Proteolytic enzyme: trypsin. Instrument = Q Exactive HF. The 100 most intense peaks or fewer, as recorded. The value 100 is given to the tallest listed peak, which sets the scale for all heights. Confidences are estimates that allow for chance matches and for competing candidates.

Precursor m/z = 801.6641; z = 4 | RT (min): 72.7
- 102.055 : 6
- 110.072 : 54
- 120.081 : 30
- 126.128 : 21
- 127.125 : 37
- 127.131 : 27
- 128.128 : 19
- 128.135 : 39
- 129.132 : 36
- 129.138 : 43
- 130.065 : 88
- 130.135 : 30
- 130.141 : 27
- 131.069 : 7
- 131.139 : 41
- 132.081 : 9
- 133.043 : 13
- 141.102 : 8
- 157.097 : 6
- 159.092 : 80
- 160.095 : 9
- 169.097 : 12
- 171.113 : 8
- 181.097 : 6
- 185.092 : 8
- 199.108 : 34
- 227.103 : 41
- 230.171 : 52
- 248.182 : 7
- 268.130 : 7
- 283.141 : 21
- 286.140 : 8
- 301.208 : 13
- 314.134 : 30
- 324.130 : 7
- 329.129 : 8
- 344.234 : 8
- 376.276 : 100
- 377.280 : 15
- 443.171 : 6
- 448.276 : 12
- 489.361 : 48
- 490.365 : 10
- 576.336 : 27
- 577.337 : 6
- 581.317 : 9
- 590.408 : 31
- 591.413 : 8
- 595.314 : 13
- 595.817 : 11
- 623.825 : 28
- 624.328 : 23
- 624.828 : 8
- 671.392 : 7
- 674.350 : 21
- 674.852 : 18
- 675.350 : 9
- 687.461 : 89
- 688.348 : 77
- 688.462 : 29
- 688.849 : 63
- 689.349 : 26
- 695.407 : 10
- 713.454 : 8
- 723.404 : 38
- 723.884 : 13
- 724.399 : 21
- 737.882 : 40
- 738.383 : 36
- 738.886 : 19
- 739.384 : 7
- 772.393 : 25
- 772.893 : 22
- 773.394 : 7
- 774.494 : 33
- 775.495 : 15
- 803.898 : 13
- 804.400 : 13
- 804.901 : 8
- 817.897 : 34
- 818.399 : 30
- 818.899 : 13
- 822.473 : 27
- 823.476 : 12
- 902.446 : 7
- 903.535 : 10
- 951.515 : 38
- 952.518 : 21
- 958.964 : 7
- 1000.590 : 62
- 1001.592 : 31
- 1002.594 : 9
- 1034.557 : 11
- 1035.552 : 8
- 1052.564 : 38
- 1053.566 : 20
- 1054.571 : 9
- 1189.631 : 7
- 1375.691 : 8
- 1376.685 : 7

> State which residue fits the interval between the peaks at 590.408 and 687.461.
Observed 97.053, residue mass 97.053, matched to proline (P).

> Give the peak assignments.
102.055 [imm(E)] | 110.072 [imm(H)] | 120.081 [imm(F)] | 126.128 [tag reporter] | 127.125 [tag reporter] | 127.131 [tag reporter] | 128.128 [tag reporter] | 128.135 [tag reporter] | 129.132 [tag reporter] | 129.138 [tag reporter] | 130.135 [tag reporter] | 130.141 [tag reporter] | 131.139 [tag reporter] | 133.043 [imm(C(cam))] | 141.102 [internal PA-CO] | 157.097 [internal SP-CO] | 159.092 [imm(W)] | 160.095 [imm(W) M+1] | 169.097 [internal PA] | 171.113 [internal TP-CO] | 181.097 [internal TP-H2O] | 185.092 [internal SP] | 199.108 [internal TP] | 227.103 [internal PE] | 230.171 [whole tag] | 268.130 [internal GEV-H2O] | 283.141 [internal PAN] | 286.140 [internal GEV] | 301.208 [b1] | 314.134 [internal PES] | 324.130 [internal HGE] | 329.129 [internal C[Carbamidomethyl]PA] | 344.234 [y4(2+)] | 376.276 [y1] | 377.280 [y1 M+1] | 443.171 [internal C[Carbamidomethyl]PAN] | 448.276 [b2] | 489.361 [y2] | 490.365 [y2 M+1] | 576.336 [b3] | 577.337 [b3 M+1] | 590.408 [y3] | 591.413 [y3 M+1] | 595.314 [b8(2+)] | 595.817 [b8(2+) M+1] | 623.825 [b9(2+)] | 624.328 [b9(2+) M+1] | 624.828 [b9(2+) M+2] | 687.461 [y4] | 688.348 [b10(2+)] | 688.462 [y4 M+1] | 688.849 [b10(2+) M+1] | 689.349 [b10(2+) M+2] | 695.407 [a4] | 723.404 [b4] | 737.882 [b11(2+)] | 738.383 [b11(2+) M+1] | 738.886 [b11(2+) M+2] | 739.384 [b11(2+) M+3] | 774.494 [y5] | 775.495 [y5 M+1] | 817.897 [b12(2+)] | 818.399 [b12(2+) M+1] | 818.899 [b12(2+) M+2] | 822.473 [b5] | 823.476 [b5 M+1] | 903.535 [y6] | 951.515 [b6] | 952.518 [b6 M+1] | 958.964 [b15(2+)] | 1000.590 [y7] | 1001.592 [y7 M+1] | 1002.594 [y7 M+2] | 1034.557 [b7-H2O] | 1035.552 [b7-H2O M+1] | 1052.564 [b7] | 1053.566 [b7 M+1] | 1054.571 [b7 M+2] | 1189.631 [b8] | 1375.691 [b10] | 1376.685 [b10 M+1]

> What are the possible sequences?
[TMT6plex]-AFQFVETHGEVC[Carbamidomethyl]PANWTPESPTIK[TMT6plex]
Probability correct: 99%

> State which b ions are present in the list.
b1, b2, b3, b4, b5, b6, b7, b8, b9, b10, b11, b12 and b15.